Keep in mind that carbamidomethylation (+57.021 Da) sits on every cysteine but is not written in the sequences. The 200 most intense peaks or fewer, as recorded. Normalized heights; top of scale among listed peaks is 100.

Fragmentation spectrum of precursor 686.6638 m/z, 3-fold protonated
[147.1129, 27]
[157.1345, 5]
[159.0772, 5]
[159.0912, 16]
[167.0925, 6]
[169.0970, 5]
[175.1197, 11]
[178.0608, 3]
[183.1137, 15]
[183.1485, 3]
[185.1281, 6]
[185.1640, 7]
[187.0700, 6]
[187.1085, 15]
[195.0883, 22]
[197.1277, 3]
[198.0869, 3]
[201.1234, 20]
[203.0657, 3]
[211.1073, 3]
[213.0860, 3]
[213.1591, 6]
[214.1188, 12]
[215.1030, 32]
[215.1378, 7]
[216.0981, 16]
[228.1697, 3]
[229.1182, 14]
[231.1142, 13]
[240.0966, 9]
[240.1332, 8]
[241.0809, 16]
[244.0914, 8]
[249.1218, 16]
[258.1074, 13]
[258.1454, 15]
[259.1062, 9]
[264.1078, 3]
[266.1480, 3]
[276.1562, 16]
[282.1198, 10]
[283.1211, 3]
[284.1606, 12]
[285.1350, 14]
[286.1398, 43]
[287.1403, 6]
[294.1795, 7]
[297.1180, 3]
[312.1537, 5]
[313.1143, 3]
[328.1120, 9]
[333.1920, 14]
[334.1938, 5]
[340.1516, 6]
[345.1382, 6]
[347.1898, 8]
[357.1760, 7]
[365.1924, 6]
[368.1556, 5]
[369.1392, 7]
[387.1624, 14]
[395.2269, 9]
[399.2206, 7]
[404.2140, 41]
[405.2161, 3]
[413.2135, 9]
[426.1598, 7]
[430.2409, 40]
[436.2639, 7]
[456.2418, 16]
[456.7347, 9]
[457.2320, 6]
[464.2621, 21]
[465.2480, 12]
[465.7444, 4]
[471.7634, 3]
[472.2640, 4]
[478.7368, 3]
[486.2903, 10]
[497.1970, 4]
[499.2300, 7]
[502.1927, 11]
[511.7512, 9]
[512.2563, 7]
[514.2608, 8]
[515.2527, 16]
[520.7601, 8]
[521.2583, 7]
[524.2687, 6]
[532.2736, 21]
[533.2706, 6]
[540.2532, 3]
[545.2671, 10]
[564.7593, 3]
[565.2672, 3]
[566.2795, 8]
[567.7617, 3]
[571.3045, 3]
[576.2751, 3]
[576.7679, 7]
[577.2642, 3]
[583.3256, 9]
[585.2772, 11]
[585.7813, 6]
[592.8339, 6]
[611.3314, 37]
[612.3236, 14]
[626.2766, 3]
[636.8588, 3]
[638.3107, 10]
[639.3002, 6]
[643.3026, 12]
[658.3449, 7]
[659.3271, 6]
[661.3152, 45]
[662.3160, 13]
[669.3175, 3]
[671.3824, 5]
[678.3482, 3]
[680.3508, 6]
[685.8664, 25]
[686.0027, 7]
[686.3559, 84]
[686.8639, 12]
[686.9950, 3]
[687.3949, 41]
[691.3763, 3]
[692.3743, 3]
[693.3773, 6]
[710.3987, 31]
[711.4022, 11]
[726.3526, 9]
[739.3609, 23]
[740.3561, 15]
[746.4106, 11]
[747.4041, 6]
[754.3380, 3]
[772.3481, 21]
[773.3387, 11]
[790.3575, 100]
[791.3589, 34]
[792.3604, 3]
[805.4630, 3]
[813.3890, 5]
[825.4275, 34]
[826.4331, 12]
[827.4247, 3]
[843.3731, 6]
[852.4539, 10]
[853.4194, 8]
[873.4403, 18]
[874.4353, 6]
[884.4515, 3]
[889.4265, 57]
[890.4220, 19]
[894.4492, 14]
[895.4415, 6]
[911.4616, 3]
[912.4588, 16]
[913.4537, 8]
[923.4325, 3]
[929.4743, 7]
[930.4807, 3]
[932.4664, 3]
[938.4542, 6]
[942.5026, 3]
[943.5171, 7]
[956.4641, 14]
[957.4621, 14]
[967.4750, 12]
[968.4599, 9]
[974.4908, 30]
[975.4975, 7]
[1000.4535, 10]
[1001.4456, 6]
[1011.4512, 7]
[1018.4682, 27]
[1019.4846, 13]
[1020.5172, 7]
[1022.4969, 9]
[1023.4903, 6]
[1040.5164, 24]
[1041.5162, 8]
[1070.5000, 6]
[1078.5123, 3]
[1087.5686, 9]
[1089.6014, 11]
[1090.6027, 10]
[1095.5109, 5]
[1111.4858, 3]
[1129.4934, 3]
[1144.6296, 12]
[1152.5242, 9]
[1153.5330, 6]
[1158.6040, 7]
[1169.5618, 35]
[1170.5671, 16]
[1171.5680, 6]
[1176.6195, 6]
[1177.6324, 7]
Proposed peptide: VNLHFVDSQEVEEQGAEK [0.99]
Modified residues: none
Molecular formula: C88H136N24O33
Theoretical neutral mass: 2056.9702 Da
Precursor mass error: -0.3 ppm
Protein's organism: Myxococcus xanthus
Neutral mass: 2056.970 Da
Fragment matches: y7 790.3575 | y8 889.4265 | y6 661.3152 | y4 404.2140 | b5 611.3314 | b10 1169.5618 | b7 825.4275 | y7 M+1 791.3589 | int VD 215.1030 | b6 710.3987 | y9 1018.4682 | y1 147.1129 | b9 1040.5164 | y5 532.2736 | y7-H2O 772.3481 | b4 464.2621 | int EV-CO 201.1234 | y8 M+1 890.4220 | b10 M+1 1170.5671 | y2 276.1562 | b8 912.4588 | int SQ 216.0981 | y2-H2O 258.1454 | int VD-CO 187.1085 | int HF 285.1350 | int EV 229.1182 | b8-H2O 894.4492 | y6 M+1 662.3160 | int QE 258.1074 | b7 M+1 826.4331 | b2 214.1188 | y6-H2O 643.3026 | b10++ 585.2772 | b6 M+1 711.4022 | y7-NH3 773.3387 | y9-H2O 1000.4535 | b8++ 456.7347 | b9-H2O 1022.4969 | b7++ 413.2135 | b9-H2O++ 511.7512 | b10-NH3 1152.5242 | int QE-H2O 240.0966 | b9++ 520.7601 | y5-H2O 514.2608 | b9 M+1 1041.5162 | y3 347.1898 | b9-H2O++ M+1 512.2563 | b10-NH3++ 576.7679 | int QEV 357.1760 | a4 436.2639 | int HFVD 499.2300 | b9++ M+1 521.2583 | b10-NH3 M+1 1153.5330 | b10++ M+1 585.7813 | b8++ M+1 457.2320 | b6-NH3 693.3773 | b10 M+2 1171.5680 | int SQE 345.1382 | int NLH 365.1924 | y10-NH3 1129.4934 | int EV-H2O 211.1073 | y7 M+2 792.3604 | y4 M+1 405.2161 | int SQ-H2O 198.0869 | int DS 203.0657 | b10-NH3++ M+1 577.2642 | y10-H2O++ 564.7593 | b10-H2O++ 576.2751

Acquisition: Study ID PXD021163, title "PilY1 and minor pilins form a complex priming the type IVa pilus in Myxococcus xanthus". In terms of species, the sample is from Myxococcus xanthus DK 1622. The sample: strain: DK1622 derivative. Digestion of the proteins employed trypsin. Acquisition was done on Q Exactive.